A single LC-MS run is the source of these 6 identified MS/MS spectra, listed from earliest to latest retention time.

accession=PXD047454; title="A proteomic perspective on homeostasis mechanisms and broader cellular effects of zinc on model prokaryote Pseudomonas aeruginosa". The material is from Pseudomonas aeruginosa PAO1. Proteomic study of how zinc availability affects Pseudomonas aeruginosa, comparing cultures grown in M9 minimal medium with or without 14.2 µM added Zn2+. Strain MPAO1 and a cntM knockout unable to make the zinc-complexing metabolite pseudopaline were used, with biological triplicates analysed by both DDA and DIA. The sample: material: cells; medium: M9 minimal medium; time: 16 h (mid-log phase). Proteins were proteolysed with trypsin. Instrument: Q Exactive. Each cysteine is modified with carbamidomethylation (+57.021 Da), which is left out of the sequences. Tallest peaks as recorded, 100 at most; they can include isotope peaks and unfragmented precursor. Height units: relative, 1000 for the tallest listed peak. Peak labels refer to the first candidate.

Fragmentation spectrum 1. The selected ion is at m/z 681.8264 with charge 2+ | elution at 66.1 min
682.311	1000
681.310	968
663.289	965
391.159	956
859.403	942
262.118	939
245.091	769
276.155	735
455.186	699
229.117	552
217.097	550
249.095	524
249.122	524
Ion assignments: b2-NH3 (245.09); b2 (262.12); b3 (391.16); y7 (859.40)
Rank 1: FNEISLSHCQK [0.90]
Mods: only the fixed ones
Theoretical neutral mass: 1361.6398 Da
Bonds covered: 3 of 10
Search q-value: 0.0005
Observed mass: 1361.638 Da
Residues the ladder does not order: F1-N2, S5-K11

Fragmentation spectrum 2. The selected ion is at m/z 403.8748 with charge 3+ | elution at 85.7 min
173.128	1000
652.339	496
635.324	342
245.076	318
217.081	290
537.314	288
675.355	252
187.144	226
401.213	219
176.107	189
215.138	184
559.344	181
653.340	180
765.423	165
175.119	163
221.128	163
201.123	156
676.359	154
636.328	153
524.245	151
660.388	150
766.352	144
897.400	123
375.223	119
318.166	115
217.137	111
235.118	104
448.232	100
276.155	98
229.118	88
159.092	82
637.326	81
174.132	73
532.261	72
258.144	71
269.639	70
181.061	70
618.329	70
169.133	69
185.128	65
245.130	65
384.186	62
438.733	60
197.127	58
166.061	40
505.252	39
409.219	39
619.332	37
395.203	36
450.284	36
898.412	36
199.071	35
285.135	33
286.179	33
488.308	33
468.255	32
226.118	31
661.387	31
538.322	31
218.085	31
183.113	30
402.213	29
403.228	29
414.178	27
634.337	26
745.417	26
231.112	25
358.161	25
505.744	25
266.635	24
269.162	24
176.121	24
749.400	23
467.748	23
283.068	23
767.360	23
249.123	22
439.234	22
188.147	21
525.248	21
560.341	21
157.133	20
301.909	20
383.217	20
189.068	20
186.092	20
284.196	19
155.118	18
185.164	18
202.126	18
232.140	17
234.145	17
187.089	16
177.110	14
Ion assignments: a2 (173.13); a2 13C (174.13); b2-H2O (183.11); b2 (201.12); b2 13C (202.13); y4++ (269.16); y5-NH3++ (318.17); int. LDE (358.16); y6++ (383.22); y7-H2O++ (438.73); y7-H2O++ 13C (439.23); y3 (450.28); y8++ (505.25); b9++ (532.26); y4 (537.31); y4 13C (538.32); y5-H2O (634.34); y5-NH3 (635.32); y5-NH3 13C (636.33); y5-NH3 13C2 (637.33); y5 (652.34); y5 13C (653.34); y6 (765.42)
Rank 1: SLDEIDSFRK [0.99]
Mods: none
Theoretical neutral mass: 1208.6037 Da
Bonds covered: 6 of 9
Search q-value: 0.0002
Observed mass: 1208.603 Da
Residues the ladder does not order: S1-L2, D3-E4, F8-R9

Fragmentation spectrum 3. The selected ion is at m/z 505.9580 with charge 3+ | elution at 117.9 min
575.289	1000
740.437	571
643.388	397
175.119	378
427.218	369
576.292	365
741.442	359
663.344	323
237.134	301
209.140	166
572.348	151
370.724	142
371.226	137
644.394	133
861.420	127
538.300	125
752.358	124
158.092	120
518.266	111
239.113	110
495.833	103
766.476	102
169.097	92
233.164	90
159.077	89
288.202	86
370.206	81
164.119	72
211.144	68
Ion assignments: y1-NH3 (158.09); int. PA (169.10); y1 (175.12); a2 (209.14); int. LP (211.14); b2 (237.13); int. AGQI (370.21); y7++ (370.72); y7++ 13C (371.23); int. PTID (427.22); y5 (572.35); y6 (643.39); y6 13C (644.39); b6 (663.34); y7 (740.44); y7 13C (741.44)
Rank 1: HVPTIDLPAGQIVR [0.90]
Mods: none
Theoretical neutral mass: 1514.8569 Da
Bonds covered: 6 of 13
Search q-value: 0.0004
Observed mass: 1514.852 Da
Residues the ladder does not order: H1-V2, P3-D6, G10-V13

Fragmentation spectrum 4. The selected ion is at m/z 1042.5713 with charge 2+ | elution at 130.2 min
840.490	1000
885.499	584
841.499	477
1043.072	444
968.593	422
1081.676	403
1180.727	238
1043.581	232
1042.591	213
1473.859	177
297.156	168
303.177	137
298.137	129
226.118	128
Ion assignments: int. PQ (226.12); int. PQA (297.16); b3-H2O (298.14); y2 (303.18); y7 (840.49); y7 13C (841.50); y8 (968.59); y9 (1081.68); y10 (1180.73)
Rank 1: VTDPQAYEVLKPIVVEQR [0.90]
Mods: none
Theoretical neutral mass: 2083.1314 Da
Bonds covered: 5 of 17
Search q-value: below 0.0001
Observed mass: 2083.128 Da
Residues the ladder does not order: V1-E8, P12-E16, Q17-R18

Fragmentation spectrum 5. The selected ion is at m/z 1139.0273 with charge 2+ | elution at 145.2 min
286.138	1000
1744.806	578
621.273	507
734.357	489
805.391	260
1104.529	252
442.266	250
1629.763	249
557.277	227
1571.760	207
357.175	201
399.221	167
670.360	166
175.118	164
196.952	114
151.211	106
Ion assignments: y1 (175.12); b3 (286.14); int. LADG (357.18); b4 (399.22); y5-CH4SO (557.28); y5 (621.27); y6-CH4SO (670.36); y6 (734.36); y7 (805.39); y10 (1104.53)
Rank 1: GDILADGPSTDMGELALGQNM(+15.99)R [0.90]
Mods: oxidation on M21
Theoretical neutral mass: 2276.0413 Da
Bonds covered: 7 of 21
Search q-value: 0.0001
Observed mass: 2276.040 Da
Residues the ladder does not order: G1-I3, A5-M12, G13-L15, G18-M21

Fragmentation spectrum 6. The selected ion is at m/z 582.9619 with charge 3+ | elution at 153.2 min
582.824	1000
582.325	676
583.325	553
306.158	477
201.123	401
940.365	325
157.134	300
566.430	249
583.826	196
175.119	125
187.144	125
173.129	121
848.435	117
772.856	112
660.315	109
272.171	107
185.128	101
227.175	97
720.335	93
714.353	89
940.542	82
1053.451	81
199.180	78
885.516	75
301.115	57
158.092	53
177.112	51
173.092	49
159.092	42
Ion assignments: a2 (157.13); y1-NH3 (158.09); y1 (175.12); b2 (185.13); int. AGGD (301.12); y2 (306.16); y12++ (660.32); y6 (720.34); y7 (848.44)
Rank 1: ALTAAGGDIEKAIDDMR [0.90]
Mods: none
Theoretical neutral mass: 1745.8618 Da
Bonds covered: 6 of 16
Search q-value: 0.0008
Observed mass: 1745.864 Da
Residues the ladder does not order: A1-L2, T3-A5, G6-E10, A12-D15